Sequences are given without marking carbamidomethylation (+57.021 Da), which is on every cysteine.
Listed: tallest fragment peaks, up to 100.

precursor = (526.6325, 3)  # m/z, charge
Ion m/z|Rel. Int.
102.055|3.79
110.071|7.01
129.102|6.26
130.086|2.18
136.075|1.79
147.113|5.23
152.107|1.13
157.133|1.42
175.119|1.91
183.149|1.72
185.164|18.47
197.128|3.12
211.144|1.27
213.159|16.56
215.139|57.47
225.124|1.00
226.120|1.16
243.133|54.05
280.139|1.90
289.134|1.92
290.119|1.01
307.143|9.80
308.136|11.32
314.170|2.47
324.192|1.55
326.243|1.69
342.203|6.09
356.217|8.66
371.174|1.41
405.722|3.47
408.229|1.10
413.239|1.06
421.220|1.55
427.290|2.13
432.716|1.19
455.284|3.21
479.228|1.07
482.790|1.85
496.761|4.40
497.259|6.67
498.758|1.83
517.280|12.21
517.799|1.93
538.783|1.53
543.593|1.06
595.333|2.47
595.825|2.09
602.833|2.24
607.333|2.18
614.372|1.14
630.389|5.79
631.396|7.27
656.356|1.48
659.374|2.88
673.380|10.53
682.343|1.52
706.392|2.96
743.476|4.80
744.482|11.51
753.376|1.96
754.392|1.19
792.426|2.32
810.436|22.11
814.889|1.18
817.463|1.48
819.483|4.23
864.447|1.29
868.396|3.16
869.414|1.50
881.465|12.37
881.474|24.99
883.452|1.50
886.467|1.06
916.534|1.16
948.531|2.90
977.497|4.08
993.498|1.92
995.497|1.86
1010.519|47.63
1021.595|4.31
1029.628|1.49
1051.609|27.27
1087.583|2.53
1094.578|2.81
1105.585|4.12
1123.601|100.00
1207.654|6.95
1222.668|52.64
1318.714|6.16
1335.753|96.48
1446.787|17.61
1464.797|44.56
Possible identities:
1) LELVLEAHRPICK (0.99)
Modified residues: only the fixed ones
Mass error: -0.2 ppm
Intensity explained: 79%
Annotation:
y1 147.113
y2 307.143
y4 517.280
y5 673.380
y6 810.436
y6++ 405.722
y7 881.474
y8 1010.519
y9 1123.601
y10 1222.668
y10+++ 408.229
y11 1335.753
y12 1464.797
b2 243.133
b3 356.217
b4 455.284
y1-H2O 129.102
y1-NH3 130.086
y2-H2O 289.134
y2-NH3 290.119
y5-NH3 656.356
y7-NH3 864.447
y8-NH3 993.498
y8-H2O++ 496.761
y9-H2O 1105.585
y10-H2O++ 602.833
y11-H2O++ 659.374
y12-H2O 1446.787
b2-H2O 225.124
a2 215.139
a4 427.290
PI-CO internal 183.149
LV-CO internal 185.164
PI internal 211.144
LV internal 213.159
LEA internal 314.170
ELV-H2O internal 324.192
LVL internal 326.243
ELV internal 342.203
PIC internal 371.174
VLEA internal 413.239
Imm-E 102.055
Imm-H 110.071

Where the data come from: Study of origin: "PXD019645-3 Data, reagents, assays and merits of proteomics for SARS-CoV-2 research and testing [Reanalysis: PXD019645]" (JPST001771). Digestion protease: trypsin. What were the spectra measured on? Orbitrap Fusion Lumos.